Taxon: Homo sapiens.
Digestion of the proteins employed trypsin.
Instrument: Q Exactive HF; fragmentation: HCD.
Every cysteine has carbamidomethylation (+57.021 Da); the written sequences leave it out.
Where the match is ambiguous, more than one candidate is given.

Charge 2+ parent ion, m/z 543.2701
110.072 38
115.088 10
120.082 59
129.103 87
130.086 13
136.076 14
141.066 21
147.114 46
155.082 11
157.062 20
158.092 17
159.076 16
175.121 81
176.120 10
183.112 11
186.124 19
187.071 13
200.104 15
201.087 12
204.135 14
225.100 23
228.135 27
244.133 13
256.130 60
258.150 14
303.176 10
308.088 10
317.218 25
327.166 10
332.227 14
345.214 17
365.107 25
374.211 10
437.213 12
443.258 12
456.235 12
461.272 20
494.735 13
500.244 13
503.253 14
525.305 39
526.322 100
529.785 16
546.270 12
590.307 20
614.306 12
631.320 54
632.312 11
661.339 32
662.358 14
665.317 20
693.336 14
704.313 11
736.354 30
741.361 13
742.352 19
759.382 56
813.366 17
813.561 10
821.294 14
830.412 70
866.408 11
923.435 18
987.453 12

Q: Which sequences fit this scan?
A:
* (fo)-QVAQQEAQR | 0.90

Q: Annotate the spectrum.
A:
y1	175.12
y7	830.41
b2	256.13
y6	759.38
y5	631.32
a2	228.14
b1	157.06
y6-NH3	742.35
y1-NH3	158.09
y4	503.25
y6-H2O	741.36
y8-H2O^2+	456.24
b4-H2O	437.21
y3	374.21
b3	327.17
y2	303.18

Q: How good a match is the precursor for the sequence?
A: The m/z should be 543.2703 in theory, so the error is -0.4 ppm.

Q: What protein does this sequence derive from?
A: Prohibitin-2 (PHB2, Q99623), residues 201 to 209.

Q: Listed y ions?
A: y1, y2, y3, y4, y5, y6 and y7.